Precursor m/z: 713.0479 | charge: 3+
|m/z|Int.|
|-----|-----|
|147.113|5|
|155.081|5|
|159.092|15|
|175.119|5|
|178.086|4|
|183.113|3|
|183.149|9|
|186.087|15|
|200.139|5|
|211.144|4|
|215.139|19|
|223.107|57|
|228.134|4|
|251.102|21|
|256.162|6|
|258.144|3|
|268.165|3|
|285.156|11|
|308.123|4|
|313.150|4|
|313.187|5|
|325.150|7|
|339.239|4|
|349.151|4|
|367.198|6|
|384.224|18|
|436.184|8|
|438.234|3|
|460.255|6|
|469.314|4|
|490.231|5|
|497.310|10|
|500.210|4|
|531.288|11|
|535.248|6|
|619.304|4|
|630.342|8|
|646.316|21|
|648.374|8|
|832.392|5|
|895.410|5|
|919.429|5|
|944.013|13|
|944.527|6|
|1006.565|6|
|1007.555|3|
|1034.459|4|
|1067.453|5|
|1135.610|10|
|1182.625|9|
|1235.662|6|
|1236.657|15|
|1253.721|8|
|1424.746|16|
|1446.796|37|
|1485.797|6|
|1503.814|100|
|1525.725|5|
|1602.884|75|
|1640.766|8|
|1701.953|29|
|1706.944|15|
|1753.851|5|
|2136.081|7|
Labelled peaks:
  147.113 y1
  155.081 int GP
  183.149 int PI-CO
  186.087 int GQ
  200.139 int QV-CO
  211.144 int PI
  215.139 int IT
  223.107 a2
  228.134 int QV
  251.102 b2
  258.144 y2-NH3
  268.165 int GPI
  285.156 int GQV
  308.123 b3
  349.151 int YGQ
  384.224 int GQVV
  436.184 b4
  438.234 y3
  535.248 b5
  648.374 y5
  944.013 y17^2+
  1006.565 y8
  1135.610 y9
  1236.657 y10
  1446.796 y12
  1485.797 y13-H2O
  1503.814 y13
  1602.884 y14
  1701.953 y15
Proposed sequence: SYGQVVGPITETTRPLYQK - almost certain, 99%
Modifications: none | Monoisotopic mass: 2136.1215 Da | Precursor error: +0.2 ppm | Explained intensity: 67% | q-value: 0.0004 | Protein match: LEM domain-containing protein (NEMVEDRAFT_v1g200670, A7RQP3) | Protein positions: 50-68 | Organism: Nematostella vectensis | Order not fixed by the main ion series: S1-Y2, P8-I9, T12-R14, P15-L16, Y17-Q18

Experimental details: Derived from Nematostella vectensis. Enzyme used for proteolysis: trypsin. The instrument used was Q Exactive. Fragment m/z values are singly charged equivalents where a charge could be assigned, and as recorded otherwise.